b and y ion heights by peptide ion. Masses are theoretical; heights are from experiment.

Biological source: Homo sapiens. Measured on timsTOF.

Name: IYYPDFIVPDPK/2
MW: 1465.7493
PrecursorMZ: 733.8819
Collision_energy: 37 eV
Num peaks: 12
244.166 543 y2+
277.155 999 b2+
440.218 304 b3+
456.245 586 y4+
555.314 680 y5+
799.366 992 b6+
815.466 348 y7+
912.450 203 b7+
930.493 138 y8+
1027.546 572 y9+
1190.609 94 y10+
1353.672 181 y11+

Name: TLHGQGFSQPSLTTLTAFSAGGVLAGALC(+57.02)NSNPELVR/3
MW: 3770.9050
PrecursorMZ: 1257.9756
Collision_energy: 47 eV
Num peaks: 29
274.187 645 y2+
387.271 480 y3+
594.299 425 b6+
613.367 999 y5+
700.851 810 y13++
727.410 692 y6+
728.365 700 b14++
741.368 409 b7+
757.393 527 y14++
814.442 425 y7+
828.400 354 b8+
835.431 71 b16++
928.485 755 y8+
944.484 299 b18++
956.458 417 b9+
1052.029 409 b21++
1080.540 598 b22++
1088.515 409 y9+
1130.074 181 b23++
1159.102 873 y23++
1186.616 511 b24++
1201.599 142 y10+
1222.134 472 b25++
1250.645 79 b26++
1272.636 252 y11+
1286.164 409 b27++
1329.658 464 y12+
1455.723 598 b14+
1513.779 385 y14+

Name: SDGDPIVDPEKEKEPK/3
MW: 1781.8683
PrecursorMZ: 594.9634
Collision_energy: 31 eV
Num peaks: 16
203.066 392 b2+
244.166 31 y2+
375.115 177 b4+
492.772 426 y8++
550.285 372 y9++
585.251 375 b6+
599.819 382 y10++
656.361 379 y11++
684.320 184 b7+
704.888 999 y12++
758.441 198 y6+
762.401 262 y13++
790.912 317 y14++
799.347 34 b8+
848.425 242 y15++
984.536 174 y8+

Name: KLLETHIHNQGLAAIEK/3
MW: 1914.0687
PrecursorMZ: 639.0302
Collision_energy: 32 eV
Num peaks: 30
242.186 581 b2+
276.155 556 y2+
355.270 382 b3+
389.239 418 y3+
460.277 214 y4+
484.313 76 b4+
486.785 566 b8++
531.314 484 y5+
540.793 377 y10++
585.361 418 b5+
597.336 708 y11++
607.836 367 b10++
636.346 255 b11++
644.398 525 y6+
665.865 352 y12++
701.419 229 y7+
716.389 673 y13++
722.420 699 b6+
728.407 683 b13++
763.926 999 b14++
780.910 408 y14++
820.468 301 b15++
829.478 377 y8+
835.504 204 b7+
837.452 601 y15++
884.989 357 b16++
893.994 377 y16++
943.521 387 y9+
972.562 403 b8+
1080.580 321 y10+

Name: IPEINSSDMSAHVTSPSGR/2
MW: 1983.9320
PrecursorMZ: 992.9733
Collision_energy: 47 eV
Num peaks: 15
340.187 835 b3+
416.225 564 y4+
453.271 364 b4+
503.257 411 y5+
567.314 658 b5+
604.305 705 y6+
703.373 564 y7+
840.432 999 y8+
856.405 400 b8+
911.469 905 y9+
987.445 423 b9+
998.501 670 y10+
1129.542 705 y11+
1145.514 494 b11+
1331.601 540 y13+

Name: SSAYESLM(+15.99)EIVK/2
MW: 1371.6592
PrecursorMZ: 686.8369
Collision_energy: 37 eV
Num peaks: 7
409.172 999 b4+
635.343 262 y5+
748.427 500 y6+
835.459 738 y7+
964.502 928 y8+
1127.565 464 y9+
1198.602 690 y10+

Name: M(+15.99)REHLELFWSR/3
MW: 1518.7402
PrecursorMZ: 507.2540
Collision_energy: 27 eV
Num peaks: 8
406.690 847 b6++
448.230 220 y3+
463.232 567 b7++
536.766 542 b8++
570.245 601 b4+
595.299 999 y4+
708.383 533 y5+
837.425 711 y6+

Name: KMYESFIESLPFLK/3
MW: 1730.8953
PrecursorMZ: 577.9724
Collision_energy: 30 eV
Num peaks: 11
407.265 236 y3+
504.318 999 y4+
558.258 465 b9++
617.402 145 y5+
639.281 404 b5+
704.434 381 y6+
786.349 656 b6+
833.477 778 y7+
899.433 640 b7+
946.561 496 y8+
1115.508 69 b9+

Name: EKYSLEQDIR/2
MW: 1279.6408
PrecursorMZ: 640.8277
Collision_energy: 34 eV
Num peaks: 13
258.145 590 b2+
288.203 763 y2+
403.230 433 y3+
421.208 370 b3+
531.289 511 y4+
621.324 551 b5+
660.331 999 y5+
773.415 433 y6+
860.447 559 y7+
878.425 472 b7+
993.452 378 b8+
1023.511 503 y8+
1151.605 385 y9+

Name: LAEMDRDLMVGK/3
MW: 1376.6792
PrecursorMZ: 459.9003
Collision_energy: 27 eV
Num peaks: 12
303.203 890 y3+
434.243 737 y4+
467.245 999 y8++
532.765 365 y9++
547.327 489 y5+
597.286 547 y10++
632.805 561 y11++
662.354 146 y6+
818.455 678 y7+
831.367 860 b7+
933.482 270 y8+
1064.523 525 y9+

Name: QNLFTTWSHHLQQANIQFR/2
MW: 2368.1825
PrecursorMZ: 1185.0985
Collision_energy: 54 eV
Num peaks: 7
356.193 388 b3+
503.261 403 b4+
604.309 291 b5+
705.357 999 b6+
876.469 224 y7+
1004.527 350 y8+
1254.670 171 y10+

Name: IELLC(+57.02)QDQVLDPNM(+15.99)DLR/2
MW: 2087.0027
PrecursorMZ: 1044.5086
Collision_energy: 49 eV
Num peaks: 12
288.203 908 y2+
356.218 802 b3+
629.333 787 b5+
664.308 999 y5+
761.361 560 y6+
872.418 484 b7+
876.388 984 y7+
989.472 711 y8+
1088.541 666 y9+
1099.545 666 b9+
1216.599 711 y10+
1331.626 136 y11+

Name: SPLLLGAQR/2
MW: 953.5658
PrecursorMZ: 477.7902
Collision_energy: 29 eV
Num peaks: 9
298.176 428 b3+
303.178 380 y2+
374.215 495 y3+
411.260 714 b4+
431.236 133 y4+
544.320 809 y5+
657.404 999 y6+
770.488 932 y7+
780.461 371 b8+

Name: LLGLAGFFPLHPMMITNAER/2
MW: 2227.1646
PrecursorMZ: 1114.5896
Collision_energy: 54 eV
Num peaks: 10
397.281 571 b4+
590.289 545 y5+
672.408 688 b7+
819.476 869 b8+
834.414 714 y7+
1029.613 428 b10+
1062.507 986 y9+
1166.672 999 b11+
1199.566 636 y10+
1409.703 804 y12+